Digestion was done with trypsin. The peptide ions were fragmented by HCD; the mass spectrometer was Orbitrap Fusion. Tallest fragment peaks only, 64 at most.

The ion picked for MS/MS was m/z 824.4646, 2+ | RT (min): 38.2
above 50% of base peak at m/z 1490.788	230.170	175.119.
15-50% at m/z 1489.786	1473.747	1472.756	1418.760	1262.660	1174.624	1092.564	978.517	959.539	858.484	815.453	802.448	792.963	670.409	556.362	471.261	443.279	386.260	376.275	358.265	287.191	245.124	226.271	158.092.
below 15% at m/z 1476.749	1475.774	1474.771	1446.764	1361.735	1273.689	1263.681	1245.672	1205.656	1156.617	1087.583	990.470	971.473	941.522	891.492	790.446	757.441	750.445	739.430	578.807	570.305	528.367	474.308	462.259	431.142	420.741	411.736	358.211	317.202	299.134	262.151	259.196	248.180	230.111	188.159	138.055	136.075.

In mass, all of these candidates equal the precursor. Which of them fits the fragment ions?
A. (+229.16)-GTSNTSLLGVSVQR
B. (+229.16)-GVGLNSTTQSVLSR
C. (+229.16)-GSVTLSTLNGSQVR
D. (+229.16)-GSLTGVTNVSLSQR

Best fit: B

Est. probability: 0.99
Peak assignments: 158.09: y1-NH3, 175.12: y1, 230.11: TQ internal, 230.17: tag ion, 245.12: y2-NH3, 259.20: a1, 262.15: y2, 287.19: b1, 358.21: y3-NH3, 358.27: a2, 386.26: b2, 443.28: b3, 474.31: y4, 528.37: a4, 556.36: b4, 670.41: b5, 739.43: b6-H2O, 757.44: b6, 790.45: y7, 815.45: precursor-H2O++, 858.48: b7, 891.49: y8, 941.52: b8-H2O, 959.54: b8, 978.52: y9, 1087.58: b9, 1092.56: y10, 1156.62: b10-H2O, 1174.62: b10, 1205.66: y11, 1262.66: y12, 1273.69: b11, 1361.74: y13